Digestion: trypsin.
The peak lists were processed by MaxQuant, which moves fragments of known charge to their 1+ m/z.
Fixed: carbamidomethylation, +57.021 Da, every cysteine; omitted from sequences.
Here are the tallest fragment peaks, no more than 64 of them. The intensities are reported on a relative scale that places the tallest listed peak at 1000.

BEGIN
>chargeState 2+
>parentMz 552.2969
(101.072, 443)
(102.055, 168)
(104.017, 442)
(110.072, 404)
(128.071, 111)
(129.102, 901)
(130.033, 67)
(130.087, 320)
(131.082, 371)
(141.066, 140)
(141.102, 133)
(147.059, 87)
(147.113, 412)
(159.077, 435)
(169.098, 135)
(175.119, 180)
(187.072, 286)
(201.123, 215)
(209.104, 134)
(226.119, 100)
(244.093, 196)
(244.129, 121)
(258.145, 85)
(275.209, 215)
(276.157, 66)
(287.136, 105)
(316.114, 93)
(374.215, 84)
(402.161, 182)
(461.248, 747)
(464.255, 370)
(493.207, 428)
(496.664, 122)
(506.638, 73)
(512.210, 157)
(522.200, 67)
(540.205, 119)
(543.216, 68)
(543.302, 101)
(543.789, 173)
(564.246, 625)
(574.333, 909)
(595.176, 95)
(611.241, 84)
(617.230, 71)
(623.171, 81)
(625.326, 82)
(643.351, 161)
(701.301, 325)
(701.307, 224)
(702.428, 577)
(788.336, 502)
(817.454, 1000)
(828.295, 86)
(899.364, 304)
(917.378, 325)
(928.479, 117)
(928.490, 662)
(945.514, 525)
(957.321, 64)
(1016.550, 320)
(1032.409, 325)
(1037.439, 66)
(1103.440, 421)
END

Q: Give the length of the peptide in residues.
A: Its length is 10 residues.

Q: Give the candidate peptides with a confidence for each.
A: SAQDKLSQAR
Estimated probability: 90%
Next best: none

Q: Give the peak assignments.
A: 175.119 (y1) | 374.215 (y3) | 461.248 (y4) | 574.333 (y5) | 702.428 (y6) | 817.454 (y7) | 945.514 (y8) | 1016.550 (y9) | 159.077 (b2) | 287.136 (b3) | 402.161 (b4) | 928.490 (y8-17) | 464.255 (y8-18^2) | 141.066 (b2-18) | 625.326 (b6-18) | 131.082 (a2) | 201.123 (int LS) | 244.093 (int QD) | 244.129 (int DK) | 101.072 (Q immonium)

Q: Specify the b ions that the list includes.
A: b2, b3 and b4.

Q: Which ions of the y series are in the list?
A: y1, y3, y4, y5, y6, y7, y8 and y9.

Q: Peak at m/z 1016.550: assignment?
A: The ion observed at m/z 1016.550 is y9. It represents the last 9 residues (AQDKLSQAR), charge 1+.

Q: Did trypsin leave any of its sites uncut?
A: Missed cleavages: 1; C-terminal to K5.